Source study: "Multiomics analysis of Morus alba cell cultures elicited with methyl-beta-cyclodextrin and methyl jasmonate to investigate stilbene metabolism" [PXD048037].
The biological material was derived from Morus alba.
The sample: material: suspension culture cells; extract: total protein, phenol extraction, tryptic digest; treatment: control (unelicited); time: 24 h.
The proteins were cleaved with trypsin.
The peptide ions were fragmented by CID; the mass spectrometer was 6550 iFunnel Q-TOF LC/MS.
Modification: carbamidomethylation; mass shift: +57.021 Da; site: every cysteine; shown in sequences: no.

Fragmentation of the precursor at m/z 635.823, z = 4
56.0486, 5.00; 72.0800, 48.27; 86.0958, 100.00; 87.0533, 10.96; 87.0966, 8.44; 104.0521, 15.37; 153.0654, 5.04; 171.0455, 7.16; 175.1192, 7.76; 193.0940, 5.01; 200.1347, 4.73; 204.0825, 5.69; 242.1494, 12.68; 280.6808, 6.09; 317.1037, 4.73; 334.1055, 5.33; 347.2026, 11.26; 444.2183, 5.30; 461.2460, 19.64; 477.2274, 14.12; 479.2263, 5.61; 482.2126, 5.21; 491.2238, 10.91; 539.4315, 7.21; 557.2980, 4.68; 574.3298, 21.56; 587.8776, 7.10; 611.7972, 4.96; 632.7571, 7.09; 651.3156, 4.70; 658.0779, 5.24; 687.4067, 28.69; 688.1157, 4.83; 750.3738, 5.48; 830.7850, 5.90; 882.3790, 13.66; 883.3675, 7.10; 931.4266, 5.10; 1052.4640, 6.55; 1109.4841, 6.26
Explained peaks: y1 at 175.1192 | y3 at 347.2026 | y4 at 461.2460 | y5 at 574.3298 | y6 at 687.4067 | b6 at 651.3156 | b8 at 882.3790 | b9++ at 491.2238 | b10 at 1052.4640 | b11 at 1109.4841 | b12++ at 611.7972 | y4-NH3 at 444.2183 | y5-NH3 at 557.2980 | b9-H2O++ at 482.2126 | internal-AVA at 242.1494 | internal-MSD at 334.1055 | imm. V at 72.0800 | imm. L/I at 86.0958 | imm. M at 104.0521
Ranked matches:
#1 IDDHVACAVAGIMSDANILINTAR (prob. 0.90)
Chemical formula: C106H178N32O36S2 | Theoretical neutral mass: 2539.2523 Da | Explained intensity: 71% | Neutral mass: 2539.263 Da | Order taken from the database: I1-A6, C7-A8, M13-I18, T22-A23